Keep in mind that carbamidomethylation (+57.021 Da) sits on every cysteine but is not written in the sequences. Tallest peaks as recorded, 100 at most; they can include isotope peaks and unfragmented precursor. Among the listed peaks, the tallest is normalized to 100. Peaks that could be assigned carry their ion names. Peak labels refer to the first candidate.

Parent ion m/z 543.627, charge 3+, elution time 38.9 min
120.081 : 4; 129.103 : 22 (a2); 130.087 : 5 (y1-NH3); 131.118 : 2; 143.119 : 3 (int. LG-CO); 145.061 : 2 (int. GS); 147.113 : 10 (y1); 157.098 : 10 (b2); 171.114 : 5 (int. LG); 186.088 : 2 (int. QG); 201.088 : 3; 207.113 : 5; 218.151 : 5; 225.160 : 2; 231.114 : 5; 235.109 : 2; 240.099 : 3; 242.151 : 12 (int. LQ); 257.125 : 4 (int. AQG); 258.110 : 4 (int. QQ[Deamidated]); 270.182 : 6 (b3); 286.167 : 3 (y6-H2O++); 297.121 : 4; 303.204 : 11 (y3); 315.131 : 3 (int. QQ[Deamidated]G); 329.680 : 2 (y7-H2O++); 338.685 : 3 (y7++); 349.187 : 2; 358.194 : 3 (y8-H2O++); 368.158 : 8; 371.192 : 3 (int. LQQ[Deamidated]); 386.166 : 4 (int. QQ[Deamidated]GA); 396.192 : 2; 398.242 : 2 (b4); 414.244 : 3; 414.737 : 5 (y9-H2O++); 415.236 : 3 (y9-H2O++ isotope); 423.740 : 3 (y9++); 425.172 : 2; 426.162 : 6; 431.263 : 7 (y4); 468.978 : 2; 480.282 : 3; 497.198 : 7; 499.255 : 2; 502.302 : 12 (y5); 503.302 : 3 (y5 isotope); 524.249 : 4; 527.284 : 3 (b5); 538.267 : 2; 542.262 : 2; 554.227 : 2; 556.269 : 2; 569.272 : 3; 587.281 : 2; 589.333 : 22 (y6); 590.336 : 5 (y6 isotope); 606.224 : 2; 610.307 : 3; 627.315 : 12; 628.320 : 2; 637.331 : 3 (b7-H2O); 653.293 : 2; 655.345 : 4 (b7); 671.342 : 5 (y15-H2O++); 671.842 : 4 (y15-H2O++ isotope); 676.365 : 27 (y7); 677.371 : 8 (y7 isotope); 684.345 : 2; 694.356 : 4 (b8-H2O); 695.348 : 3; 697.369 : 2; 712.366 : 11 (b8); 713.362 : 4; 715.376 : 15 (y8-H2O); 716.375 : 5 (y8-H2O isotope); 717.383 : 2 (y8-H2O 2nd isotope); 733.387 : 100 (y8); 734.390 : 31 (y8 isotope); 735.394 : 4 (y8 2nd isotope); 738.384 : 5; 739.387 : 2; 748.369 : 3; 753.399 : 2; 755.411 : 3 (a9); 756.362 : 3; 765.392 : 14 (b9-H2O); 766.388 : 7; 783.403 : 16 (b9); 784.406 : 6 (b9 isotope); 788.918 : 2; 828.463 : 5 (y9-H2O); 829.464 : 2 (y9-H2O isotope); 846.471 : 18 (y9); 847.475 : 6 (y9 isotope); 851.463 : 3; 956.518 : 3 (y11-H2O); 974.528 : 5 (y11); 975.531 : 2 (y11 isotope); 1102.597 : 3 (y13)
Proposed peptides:
- GVLQQ[Deamidated]GAGALGSSAQGVK (0.98)
Modified residues: deamidation on Q5
Elemental formula: C68H117N21O25
Calculated mass: 1627.8529 Da
Backbone bonds with an ion: 14 of 17
Measured neutral mass: 1627.859 Da
Order not shown by the fragments: G1-V2, G6-A7, G16-V17

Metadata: Sample from Homo sapiens. The protein sample was treated with trypsin for digestion. The data were collected using HCD fragmentation.